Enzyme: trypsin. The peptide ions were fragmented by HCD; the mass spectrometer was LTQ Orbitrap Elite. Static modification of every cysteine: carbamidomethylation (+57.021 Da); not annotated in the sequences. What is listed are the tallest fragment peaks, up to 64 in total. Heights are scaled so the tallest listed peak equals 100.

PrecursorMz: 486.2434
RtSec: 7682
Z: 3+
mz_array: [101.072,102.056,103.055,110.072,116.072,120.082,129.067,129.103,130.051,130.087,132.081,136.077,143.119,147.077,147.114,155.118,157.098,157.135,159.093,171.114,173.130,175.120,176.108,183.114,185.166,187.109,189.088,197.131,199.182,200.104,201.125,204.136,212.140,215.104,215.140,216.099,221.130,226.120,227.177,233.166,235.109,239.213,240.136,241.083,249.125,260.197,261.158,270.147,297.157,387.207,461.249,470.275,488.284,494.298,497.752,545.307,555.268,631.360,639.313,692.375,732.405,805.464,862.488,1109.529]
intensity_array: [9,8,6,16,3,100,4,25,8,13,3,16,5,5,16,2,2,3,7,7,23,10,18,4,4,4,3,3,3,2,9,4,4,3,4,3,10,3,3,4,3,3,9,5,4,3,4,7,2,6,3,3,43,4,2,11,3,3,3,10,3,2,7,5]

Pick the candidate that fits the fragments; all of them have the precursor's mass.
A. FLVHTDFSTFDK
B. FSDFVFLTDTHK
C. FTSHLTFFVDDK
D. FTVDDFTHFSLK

D, namely FTVDDFTHFSLK. b and y ions matched to peaks: 2 for A, 2 for B, 3 for C and 9 for D.

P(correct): 99%
Peak annotations:
| m/z | ion |
|---|---|
| 110.07 | immonium H |
| 120.08 | immonium F |
| 129.10 | y1-H2O |
| 130.09 | y1-NH3 |
| 147.11 | y1 |
| 221.13 | a2 |
| 249.13 | b2 |
| 260.20 | y2 |
| 494.30 | y4 |
| 497.75 | y8^2 |
| 555.27 | y9^2 |
| 631.36 | y5 |
| 732.41 | y6 |
| 1109.53 | y9 |